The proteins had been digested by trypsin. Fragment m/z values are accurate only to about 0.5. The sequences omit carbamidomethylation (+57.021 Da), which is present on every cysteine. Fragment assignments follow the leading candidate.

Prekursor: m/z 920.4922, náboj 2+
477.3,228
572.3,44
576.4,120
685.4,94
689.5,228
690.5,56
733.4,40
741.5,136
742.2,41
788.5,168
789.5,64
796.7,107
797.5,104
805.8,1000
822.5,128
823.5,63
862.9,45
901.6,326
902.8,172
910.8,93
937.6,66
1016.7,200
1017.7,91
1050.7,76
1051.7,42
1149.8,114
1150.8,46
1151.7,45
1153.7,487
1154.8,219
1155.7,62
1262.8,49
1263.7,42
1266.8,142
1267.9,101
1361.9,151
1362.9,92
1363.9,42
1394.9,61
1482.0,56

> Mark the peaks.
477.3 = y5, 576.4 = y6 +V, 689.5 = y7 +L, 788.5 = y8 +V, 901.6 = y9 +L, 1016.7 = y10 +D, 1153.7 = y11 +H, 1266.8 = y12 +I, 1394.9 = y13 +Q, 733.4 = y14 2+ +A, 797.5 = y15 2+ +K, 690.5 = y7 M+1, 789.5 = y8 M+1, 902.8 = y9 M+1, 1017.7 = y10 M+1, 1154.8 = y11 M+1, 1267.9 = y12 M+1

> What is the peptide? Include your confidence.
MDKAQIHDLVLVGGSTR (high)